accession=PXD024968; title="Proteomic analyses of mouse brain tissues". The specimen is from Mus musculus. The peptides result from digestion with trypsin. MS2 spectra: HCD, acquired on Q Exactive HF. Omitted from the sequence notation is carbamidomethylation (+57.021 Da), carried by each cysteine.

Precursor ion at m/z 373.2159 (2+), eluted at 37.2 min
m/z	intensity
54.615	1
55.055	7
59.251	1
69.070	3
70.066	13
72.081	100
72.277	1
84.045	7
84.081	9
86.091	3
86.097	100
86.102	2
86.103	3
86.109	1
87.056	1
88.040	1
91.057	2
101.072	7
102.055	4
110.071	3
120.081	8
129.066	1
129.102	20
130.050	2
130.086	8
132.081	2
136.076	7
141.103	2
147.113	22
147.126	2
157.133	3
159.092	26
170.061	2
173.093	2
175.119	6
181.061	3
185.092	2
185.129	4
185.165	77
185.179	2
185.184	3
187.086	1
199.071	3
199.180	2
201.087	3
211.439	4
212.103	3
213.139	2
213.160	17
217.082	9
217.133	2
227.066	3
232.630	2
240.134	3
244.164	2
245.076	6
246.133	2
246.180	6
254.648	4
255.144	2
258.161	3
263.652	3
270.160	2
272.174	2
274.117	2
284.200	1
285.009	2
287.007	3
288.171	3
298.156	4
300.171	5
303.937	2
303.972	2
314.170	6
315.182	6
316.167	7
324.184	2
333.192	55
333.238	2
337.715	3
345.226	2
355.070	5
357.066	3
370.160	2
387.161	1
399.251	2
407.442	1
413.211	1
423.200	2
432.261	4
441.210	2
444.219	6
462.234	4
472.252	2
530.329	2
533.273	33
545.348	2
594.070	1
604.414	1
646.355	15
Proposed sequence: EALSGLR
Chance of being right: 40%
Measured neutral mass: 744.417 Da
Identified fragments: Imm-E-H2O 84.045 | Imm-L/I 86.097 | a1 102.055 | a2 173.093 | y1 175.119 | b2 201.087 | b3 314.170 | y3 345.226 | y4 432.261 | y5 545.348